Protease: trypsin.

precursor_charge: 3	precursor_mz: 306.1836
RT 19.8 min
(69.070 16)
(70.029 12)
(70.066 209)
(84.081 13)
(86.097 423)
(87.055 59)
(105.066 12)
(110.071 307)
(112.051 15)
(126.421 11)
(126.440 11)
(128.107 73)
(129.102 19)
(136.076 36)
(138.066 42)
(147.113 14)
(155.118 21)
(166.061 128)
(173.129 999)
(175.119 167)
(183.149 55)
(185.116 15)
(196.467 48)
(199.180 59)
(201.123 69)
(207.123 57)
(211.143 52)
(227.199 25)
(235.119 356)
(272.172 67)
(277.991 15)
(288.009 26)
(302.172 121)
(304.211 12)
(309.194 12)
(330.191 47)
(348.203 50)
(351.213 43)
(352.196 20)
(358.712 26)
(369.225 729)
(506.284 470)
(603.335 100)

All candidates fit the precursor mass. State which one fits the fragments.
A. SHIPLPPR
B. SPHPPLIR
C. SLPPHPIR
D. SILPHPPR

D
Matched ions (b and y): 4 for A, 1 for B, 3 for C and 9 for D.

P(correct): 99%
Assignments:
175.119  y1+
272.172  y2+
369.225  y3+
185.116  y3++
506.284  y4+
603.335  y5+
302.172  y5++
358.712  y6++
201.123  b2+
351.213  y3-H2O+
352.196  y3-NH3+
173.129  a2+
183.149  int. LP-CO
207.123  int. PH-CO
211.143  int. LP
235.119  int. PH
348.203  int. LPH
70.066  Imm-P
86.097  Imm-L/I
110.071  Imm-H